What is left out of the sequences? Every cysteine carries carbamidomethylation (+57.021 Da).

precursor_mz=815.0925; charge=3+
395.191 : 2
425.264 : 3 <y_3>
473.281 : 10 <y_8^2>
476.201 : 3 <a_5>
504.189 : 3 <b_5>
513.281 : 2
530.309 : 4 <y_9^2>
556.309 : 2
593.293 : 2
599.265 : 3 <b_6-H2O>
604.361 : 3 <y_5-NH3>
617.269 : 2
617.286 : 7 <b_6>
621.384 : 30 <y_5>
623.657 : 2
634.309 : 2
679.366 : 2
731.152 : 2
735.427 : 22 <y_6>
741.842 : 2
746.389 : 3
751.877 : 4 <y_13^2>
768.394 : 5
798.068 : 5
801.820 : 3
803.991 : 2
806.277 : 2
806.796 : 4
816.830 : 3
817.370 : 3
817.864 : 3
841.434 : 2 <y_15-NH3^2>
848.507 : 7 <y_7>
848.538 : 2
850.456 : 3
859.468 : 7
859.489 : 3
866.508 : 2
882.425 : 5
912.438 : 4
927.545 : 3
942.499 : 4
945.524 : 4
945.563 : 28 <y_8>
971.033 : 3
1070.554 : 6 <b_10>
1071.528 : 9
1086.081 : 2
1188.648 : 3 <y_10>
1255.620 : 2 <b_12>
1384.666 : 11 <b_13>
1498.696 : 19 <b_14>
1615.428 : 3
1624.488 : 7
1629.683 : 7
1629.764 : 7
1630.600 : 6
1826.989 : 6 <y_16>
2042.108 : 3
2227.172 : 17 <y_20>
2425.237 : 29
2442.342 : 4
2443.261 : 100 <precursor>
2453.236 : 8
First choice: SEGETIKPVENAENPLNPVIHR
ID confidence: 0.99
Alternative assignments: none found
Precursor error: +2.2 ppm
Share of listed intensity explained: 62%
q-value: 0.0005
Observed mass: 2442.256 Da
Order taken from the database: S1-E2, G3-T5, K7-V9, N11-A12, P18-V19, I20-R22

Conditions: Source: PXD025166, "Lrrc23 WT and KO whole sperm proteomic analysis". The material is from Mus musculus. Conditions of this sample: material: sperm; genotype: wild type; extract: urea lysate, trypsin digest. Protease: trypsin. Note that the instrument was timsTOF Pro.